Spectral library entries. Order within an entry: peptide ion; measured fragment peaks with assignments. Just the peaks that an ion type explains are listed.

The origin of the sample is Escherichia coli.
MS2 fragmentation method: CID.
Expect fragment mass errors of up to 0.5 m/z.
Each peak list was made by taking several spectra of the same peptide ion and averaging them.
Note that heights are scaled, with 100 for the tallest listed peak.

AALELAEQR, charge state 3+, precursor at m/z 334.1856
143.10 4 b2
175.10 4 y1
216.60 9 y3^2
243.20 10 y4-H2O^2
252.20 27 y4^2
256.30 3 b3
285.30 55 b6^2 or y2-H2O
303.40 31 y2
385.30 30 b4
386.10 4 b4 13C
414.20 16 y3-H2O or b8^2
429.80 30 y7^2
432.30 100 y3
433.30 8 y3 13C
498.30 88 b5
499.30 9 b5 13C
503.20 17 y4
504.20 3 y4 13C
569.30 16 b6
616.40 3 y5
How sure: very strong, 99%

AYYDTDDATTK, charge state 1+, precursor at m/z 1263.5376
517.30 13 y5-H2O
535.20 32 y5
711.40 16 b6-H2O
733.40 13 y7-H2O
751.40 59 y7
866.50 9 y8
897.40 20 b8-H2O
1029.30 29 y9
1245.50 100 prec-H2O
How sure: very strong, 99%

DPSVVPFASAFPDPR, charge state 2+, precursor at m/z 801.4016
272.20 28 y2 or a3
282.10 11 b3-H2O
381.10 14 b4-H2O
382.10 3 b4-H2O 13C
399.10 9 b4
470.30 5 a5
480.30 4 b5-H2O
484.30 9 y4
498.30 44 b5
499.20 10 b5 13C
631.30 9 y5
632.40 3 y5 13C
702.40 4 y6
744.10 2 y14^2
789.40 9 y7
790.50 4 y7 13C
860.40 3 y8
900.50 2 b9
953.50 3 b10-H2O
971.40 7 b10
972.40 4 b10 13C
1100.50 2 b11-H2O
1104.50 100 y10
1105.50 51 y10 13C
1118.40 17 b11
1119.40 8 b11 13C
1203.60 27 y11
1204.50 15 y11 13C
1330.40 27 b13
1331.40 15 b13 13C
How sure: very strong, 99%

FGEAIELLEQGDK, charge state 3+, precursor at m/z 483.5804
319.30 10 y3
345.30 18 y6^2
380.80 12 b7^2
401.90 25 y7^2
405.30 6 b4
437.40 32 b8^2
447.30 25 y4
448.20 8 y4 13C
500.30 3 b5-H2O
518.30 19 b5
519.30 4 b5 13C
558.30 9 y10^2 or y5-H2O
576.20 100 y5
577.20 22 y5 13C
594.30 7 b11^2
647.30 50 b6
648.40 12 b6 13C
689.40 37 y6
690.40 10 y6 13C
742.40 5 b7-H2O
760.40 73 b7
761.40 23 b7 13C
802.50 14 y7
803.50 5 y7 13C
873.50 7 b8
874.50 4 b8 13C
How sure: very strong, 99%

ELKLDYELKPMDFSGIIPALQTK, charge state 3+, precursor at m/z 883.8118
466.40 6 b4-H2O
581.30 10 b5-H2O
657.40 100 y6
658.40 27 y6 13C
729.60 20 b12-H2O^2
738.50 8 b12^2
744.40 8 b6-H2O
759.60 42 y14^2
762.40 11 b6
763.50 6 b6 13C
770.50 40 y7
771.50 14 y7 13C
823.70 20 y15^2
846.60 7 b14-H2O^2
855.40 12 b14^2
865.70 6 y8-H2O
931.70 9 b16-H2O^2
940.50 39 y9 or b16^2
944.80 8 y17^2
997.50 28 b17^2
1004.60 9 b8
1026.30 24 y18^2
1083.70 18 y19^2
1132.60 13 b9
1133.60 7 b9 13C
1140.30 23 y20^2
1174.70 19 y11
1175.60 9 y11 13C
1517.80 11 y14
1518.80 7 y14 13C
How sure: very strong, 99%